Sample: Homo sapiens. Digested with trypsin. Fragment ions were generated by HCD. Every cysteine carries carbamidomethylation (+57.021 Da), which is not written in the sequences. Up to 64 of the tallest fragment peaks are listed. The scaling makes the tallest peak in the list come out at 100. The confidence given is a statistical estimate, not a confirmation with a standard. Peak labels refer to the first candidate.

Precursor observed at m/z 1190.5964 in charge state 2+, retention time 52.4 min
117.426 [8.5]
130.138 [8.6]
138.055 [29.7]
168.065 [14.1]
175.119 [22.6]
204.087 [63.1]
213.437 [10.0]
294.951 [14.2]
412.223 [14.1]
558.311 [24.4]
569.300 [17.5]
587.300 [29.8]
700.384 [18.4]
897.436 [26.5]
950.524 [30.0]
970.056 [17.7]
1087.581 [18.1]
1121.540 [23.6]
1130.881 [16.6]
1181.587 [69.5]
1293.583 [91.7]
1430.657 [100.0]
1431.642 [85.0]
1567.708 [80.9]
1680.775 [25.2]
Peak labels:
175.119 y1
558.311 y4
569.300 b6-H2O
587.300 b6
700.384 b7
897.436 y15^2
950.524 b9
1087.581 b10
1121.540 y9
1181.587 prec-H2O^2
1293.583 y11
1430.657 y12
1567.708 y13
1680.775 y14
Matches: {"SGDTLLLLHHGDFSAEEVFHR": "90%"}
Modifications: none | Precursor mass error: +7.3 ppm | Bond coverage: 8 of 20 | From protein: Transmembrane protein 43 (TMEM43, Q9BTV4) | Protein positions: 279-299 | Protein's organism: Homo sapiens | Observed mass: 2379.178 Da | Order taken from the database: S1-L6, G11-D12, F13-E17, V18-H20